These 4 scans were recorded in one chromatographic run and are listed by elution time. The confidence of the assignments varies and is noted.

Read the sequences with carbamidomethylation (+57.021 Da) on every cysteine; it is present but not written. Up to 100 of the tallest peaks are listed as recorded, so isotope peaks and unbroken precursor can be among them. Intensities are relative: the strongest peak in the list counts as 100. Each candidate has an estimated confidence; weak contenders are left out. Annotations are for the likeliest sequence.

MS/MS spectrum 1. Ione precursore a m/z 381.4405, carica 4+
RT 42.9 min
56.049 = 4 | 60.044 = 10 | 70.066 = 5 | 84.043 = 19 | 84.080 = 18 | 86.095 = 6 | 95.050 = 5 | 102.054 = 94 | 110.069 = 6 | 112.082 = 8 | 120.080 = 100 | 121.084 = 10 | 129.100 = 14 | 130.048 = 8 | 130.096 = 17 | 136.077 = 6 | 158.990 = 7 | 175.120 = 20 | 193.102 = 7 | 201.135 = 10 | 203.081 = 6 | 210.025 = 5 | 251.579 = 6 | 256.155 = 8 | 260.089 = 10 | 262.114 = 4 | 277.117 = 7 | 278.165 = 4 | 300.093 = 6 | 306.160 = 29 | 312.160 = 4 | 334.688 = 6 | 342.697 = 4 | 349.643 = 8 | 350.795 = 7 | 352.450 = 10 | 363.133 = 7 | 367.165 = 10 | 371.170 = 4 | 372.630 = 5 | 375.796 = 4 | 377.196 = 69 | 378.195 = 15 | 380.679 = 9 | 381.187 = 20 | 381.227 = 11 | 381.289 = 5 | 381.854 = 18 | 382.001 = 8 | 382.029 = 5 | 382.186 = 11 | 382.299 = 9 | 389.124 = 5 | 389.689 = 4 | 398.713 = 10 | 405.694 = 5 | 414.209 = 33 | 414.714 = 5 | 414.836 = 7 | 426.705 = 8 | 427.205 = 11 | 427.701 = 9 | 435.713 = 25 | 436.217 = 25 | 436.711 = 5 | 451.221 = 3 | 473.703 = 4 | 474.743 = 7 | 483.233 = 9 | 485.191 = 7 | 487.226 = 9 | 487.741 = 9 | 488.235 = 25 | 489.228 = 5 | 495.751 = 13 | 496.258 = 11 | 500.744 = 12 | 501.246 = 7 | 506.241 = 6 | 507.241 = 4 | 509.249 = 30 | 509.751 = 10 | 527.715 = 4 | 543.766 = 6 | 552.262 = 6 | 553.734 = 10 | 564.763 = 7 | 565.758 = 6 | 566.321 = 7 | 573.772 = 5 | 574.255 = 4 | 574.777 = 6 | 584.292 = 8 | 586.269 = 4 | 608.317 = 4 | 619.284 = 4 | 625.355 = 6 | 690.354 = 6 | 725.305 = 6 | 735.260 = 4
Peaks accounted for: 175.120 is y1; 306.160 is y2; 377.196 is y3; 506.241 is y4; 608.317 is b5; 435.713 is b7 2+; 509.249 is b8 2+; 573.772 is b9 2+; 488.235 is y4-H2O; 426.705 is b7-H2O 2+; 427.205 is b7-NH3 2+; 500.744 is b8-NH3 2+; 564.763 is b9-H2O 2+; 84.080 is Imm-K-NH3; 102.054 is Imm-E; 110.069 is Imm-H; 120.080 is Imm-F; 121.084 is Imm-F isotope; 436.217 is b7 2+ isotope; 501.246 is b8-NH3 2+ isotope; 509.751 is b8 2+ isotope
Interpretation: KGK(+43.01)HNFDFEAMR (50%); alternatively K(+43.01)GKHNFDFEAMR (30%); alternatively (+43.01)-KGKHNFDFEAMR (5%); alternatively another sequence or form (15%)
Same sequence; the site is what is uncertain.

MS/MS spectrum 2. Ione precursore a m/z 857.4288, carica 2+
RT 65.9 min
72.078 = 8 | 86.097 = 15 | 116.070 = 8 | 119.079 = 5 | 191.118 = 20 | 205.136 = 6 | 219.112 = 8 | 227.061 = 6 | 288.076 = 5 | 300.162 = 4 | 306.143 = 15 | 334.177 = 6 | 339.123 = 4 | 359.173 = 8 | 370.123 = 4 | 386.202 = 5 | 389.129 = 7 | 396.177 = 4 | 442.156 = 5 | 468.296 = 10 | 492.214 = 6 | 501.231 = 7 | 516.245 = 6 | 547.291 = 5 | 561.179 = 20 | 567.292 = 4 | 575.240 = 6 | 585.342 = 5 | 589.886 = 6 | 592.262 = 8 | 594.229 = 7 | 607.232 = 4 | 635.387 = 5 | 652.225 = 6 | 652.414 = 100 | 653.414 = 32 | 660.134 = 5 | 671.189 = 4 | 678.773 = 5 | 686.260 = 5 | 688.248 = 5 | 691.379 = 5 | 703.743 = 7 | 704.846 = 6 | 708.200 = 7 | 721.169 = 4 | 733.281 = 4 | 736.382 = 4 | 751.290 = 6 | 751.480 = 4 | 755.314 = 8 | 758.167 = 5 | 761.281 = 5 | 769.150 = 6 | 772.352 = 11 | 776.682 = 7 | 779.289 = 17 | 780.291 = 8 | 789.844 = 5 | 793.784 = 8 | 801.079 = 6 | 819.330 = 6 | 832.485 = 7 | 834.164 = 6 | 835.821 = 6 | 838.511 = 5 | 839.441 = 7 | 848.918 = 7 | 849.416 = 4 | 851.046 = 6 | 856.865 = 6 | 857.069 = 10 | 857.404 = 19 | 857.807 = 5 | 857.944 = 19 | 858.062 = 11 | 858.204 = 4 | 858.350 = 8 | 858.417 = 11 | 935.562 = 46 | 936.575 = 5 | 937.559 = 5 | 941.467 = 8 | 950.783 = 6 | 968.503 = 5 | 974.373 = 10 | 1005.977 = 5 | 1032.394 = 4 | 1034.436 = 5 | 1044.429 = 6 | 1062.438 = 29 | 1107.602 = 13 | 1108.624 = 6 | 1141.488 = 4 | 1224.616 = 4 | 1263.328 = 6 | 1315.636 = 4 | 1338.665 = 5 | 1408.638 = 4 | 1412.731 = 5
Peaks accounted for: 652.414 is y6; 751.480 is y7; 838.511 is y8; 935.562 is y9; 468.296 is y9 2+; 1107.602 is y11; 704.846 is y14 2+; 219.112 is b2; 306.143 is b3; 492.214 is b5; 607.232 is b6; 779.289 is b8; 1062.438 is b11; 635.387 is y6-NH3; 359.173 is b4-H2O; 761.281 is b8-H2O; 1044.429 is b11-H2O; 1141.488 is b12-H2O; 1408.638 is b15-H2O; 191.118 is a2; 751.290 is a8; 1034.436 is a11; 848.918 is parent-NH3 2+; 389.129 is int SADD; 72.078 is Imm-V; 86.097 is Imm-L/I; 653.414 is y6 isotope; 780.291 is b8 isotope; 849.416 is parent-NH3 2+ isotope
Interpretation: AFSADDGDPSVPGPILR (99%)
Modifications: none; Intensity explained: 47%

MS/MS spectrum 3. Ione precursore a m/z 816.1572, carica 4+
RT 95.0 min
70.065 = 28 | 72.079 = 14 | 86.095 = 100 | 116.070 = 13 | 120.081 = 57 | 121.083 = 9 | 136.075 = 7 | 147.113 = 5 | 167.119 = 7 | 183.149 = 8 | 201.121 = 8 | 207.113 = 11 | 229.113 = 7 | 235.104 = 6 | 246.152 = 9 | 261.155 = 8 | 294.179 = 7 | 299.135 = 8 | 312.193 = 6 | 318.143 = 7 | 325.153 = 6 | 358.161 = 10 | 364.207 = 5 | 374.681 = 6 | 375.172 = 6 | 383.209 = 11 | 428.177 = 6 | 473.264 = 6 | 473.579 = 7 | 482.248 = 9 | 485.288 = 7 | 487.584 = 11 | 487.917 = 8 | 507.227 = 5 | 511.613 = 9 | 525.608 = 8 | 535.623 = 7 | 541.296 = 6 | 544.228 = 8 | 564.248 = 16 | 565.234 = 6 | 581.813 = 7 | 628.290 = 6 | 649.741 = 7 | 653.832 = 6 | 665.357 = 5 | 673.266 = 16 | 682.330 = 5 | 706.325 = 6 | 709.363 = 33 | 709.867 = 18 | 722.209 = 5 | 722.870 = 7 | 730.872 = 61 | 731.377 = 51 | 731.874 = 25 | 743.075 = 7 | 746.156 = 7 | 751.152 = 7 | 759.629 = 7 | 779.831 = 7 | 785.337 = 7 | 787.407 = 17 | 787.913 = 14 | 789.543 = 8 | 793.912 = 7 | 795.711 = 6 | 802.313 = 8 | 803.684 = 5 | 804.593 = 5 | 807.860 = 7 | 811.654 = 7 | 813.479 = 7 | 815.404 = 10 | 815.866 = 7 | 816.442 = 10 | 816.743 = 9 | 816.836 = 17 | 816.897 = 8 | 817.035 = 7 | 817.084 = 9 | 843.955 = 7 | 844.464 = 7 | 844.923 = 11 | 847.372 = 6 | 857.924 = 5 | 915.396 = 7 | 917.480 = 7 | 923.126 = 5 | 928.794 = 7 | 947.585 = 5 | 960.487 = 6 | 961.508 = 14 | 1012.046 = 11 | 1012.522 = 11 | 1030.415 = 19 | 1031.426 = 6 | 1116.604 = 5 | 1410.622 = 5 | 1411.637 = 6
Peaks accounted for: 246.152 is y2; 383.209 is y3; 581.813 is y10 2+; 653.832 is y12 2+; 730.872 is y14 2+; 487.584 is y14 3+; 787.407 is y15 2+; 843.955 is y16 2+; 917.480 is y17 2+; 1116.604 is y21 2+; 358.161 is b3; 544.228 is b5; 673.266 is b6; 802.313 is b7; 915.396 is b8; 1030.415 is b9; 960.487 is b27 3+; 1410.622 is b13-H2O; 201.121 is a2; 811.654 is parent-H2O 4+; 294.179 is int PLT-H2O; 299.135 is int PGGS; 312.193 is int PLT; 428.177 is int PGGSE; 70.065 is Imm-P; 86.095 is Imm-L/I; 120.081 is Imm-F; 121.083 is Imm-F isotope; 487.917 is y14 3+ isotope; 731.377 is y14 2+ isotope; 731.874 is y14 2+ 2nd isotope; 787.913 is y15 2+ isotope; 844.464 is y16 2+ isotope; 1031.426 is b9 isotope; 1411.637 is b13-H2O isotope
Interpretation: IDEADEELDPLTSFILPGGSETGAK(+43.01)LHHAR (85%); alternatively another sequence or form (15%)
Modifications: carbamylation on K25; Intensity explained: 52%

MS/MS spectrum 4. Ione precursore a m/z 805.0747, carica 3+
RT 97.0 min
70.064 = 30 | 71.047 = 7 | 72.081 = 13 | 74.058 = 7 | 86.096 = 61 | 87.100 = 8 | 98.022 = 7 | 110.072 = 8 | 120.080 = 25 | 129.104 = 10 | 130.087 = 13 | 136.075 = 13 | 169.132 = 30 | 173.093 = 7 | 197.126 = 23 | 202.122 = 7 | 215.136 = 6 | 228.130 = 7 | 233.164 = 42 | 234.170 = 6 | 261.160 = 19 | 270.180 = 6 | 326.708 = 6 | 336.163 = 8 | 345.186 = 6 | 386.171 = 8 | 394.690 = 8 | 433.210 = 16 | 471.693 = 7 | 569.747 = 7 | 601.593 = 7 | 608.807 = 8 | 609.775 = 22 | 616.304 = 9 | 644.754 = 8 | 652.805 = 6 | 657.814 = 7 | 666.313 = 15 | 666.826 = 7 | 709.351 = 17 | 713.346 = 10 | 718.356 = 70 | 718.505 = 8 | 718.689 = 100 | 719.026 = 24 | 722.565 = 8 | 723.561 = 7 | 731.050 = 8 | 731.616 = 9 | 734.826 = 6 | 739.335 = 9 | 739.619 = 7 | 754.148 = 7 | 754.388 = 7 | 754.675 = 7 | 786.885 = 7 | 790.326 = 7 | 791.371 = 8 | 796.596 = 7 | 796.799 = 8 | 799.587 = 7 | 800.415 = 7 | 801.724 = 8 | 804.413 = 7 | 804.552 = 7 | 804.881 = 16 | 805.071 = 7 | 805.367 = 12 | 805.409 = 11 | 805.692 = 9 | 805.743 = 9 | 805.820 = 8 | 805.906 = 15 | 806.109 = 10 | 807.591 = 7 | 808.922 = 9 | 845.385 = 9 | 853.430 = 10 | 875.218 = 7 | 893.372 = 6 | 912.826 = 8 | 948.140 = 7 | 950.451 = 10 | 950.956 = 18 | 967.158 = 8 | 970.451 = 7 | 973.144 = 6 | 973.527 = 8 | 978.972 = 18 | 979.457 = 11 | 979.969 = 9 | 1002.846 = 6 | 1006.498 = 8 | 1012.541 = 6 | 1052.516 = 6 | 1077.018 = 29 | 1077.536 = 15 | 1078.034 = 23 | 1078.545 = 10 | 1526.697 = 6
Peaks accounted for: 74.058 is y1 2+; 433.210 is y4; 709.351 is y6; 657.814 is y11 2+; 1526.697 is y13; 845.385 is y14 2+; 950.451 is y16 2+; 978.972 is y17 2+; 1077.018 is y19 2+; 718.356 is y19 3+; 261.160 is b2; 130.087 is y1-NH3; 970.451 is y17-NH3 2+; 233.164 is a2; 805.071 is parent 3+; 70.064 is Imm-P; 72.081 is Imm-V; 86.096 is Imm-L/I; 120.080 is Imm-F; 136.075 is Imm-Y; 87.100 is Imm-L/I isotope; 234.170 is a2 isotope; 718.689 is y19 3+ isotope; 719.026 is y19 3+ 2nd isotope; 805.409 is parent 3+ isotope; 805.743 is parent 3+ 2nd isotope; 950.956 is y16 2+ isotope
Interpretation: FLPVGPIYPDNDQLIYIGNDK and a sodium ion in place of a proton (+21.982 Da), position not fixed by the fragments (40%); alternatively another sequence or form (60%)

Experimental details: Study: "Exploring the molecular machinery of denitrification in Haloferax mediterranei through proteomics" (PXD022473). Taxon: Haloferax mediterranei ATCC 33500. Digest: trypsin. Peptides were fragmented with CID.